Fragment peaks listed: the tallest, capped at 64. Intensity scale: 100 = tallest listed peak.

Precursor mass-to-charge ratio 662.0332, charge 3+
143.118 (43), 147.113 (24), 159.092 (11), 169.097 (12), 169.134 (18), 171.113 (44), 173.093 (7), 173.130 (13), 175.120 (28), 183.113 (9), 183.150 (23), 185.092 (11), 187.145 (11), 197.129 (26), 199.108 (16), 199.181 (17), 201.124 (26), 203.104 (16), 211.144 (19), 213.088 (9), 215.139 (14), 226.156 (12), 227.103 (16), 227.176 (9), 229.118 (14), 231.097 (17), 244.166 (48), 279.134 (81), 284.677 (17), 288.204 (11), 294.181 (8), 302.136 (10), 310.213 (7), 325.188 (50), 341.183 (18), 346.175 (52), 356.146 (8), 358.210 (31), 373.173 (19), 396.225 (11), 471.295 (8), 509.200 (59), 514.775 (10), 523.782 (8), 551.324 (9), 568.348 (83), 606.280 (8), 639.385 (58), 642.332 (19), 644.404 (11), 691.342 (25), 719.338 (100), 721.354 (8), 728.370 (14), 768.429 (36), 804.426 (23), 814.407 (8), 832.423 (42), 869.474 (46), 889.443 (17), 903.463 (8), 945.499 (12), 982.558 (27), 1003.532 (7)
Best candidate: VAPEEHP(ox)ILLTEAPLNPK (very low, 30%) / VAP(ox)EEHPILLTEAPLNPK (very low, 30%) / VAPEEH(ox)PILLTEAPLNPK (very low, 15%)
Labelled peaks (top candidate):
m/z 147.11: y1
m/z 244.17: y2
m/z 358.21: y3
m/z 471.30: y4
m/z 568.35: y5
m/z 284.68: y5²⁺
m/z 639.39: y6
m/z 768.43: y7
m/z 869.47: y8
m/z 982.56: y9
m/z 171.11: b2
m/z 889.44: b8
m/z 226.16: y2-H2O
m/z 341.18: y3-NH3
m/z 551.32: y5-NH3
m/z 143.12: a2
m/z 302.14: int. TEA
m/z 325.19: int. PLN
m/z 356.15: int. PEE
m/z 396.23: int. APLN
m/z 509.20: int. EEHP(ox)
m/z 719.34: int. PEEHP(ox)I

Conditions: Digestion protease: trypsin. Spectrometer: Q Exactive HF.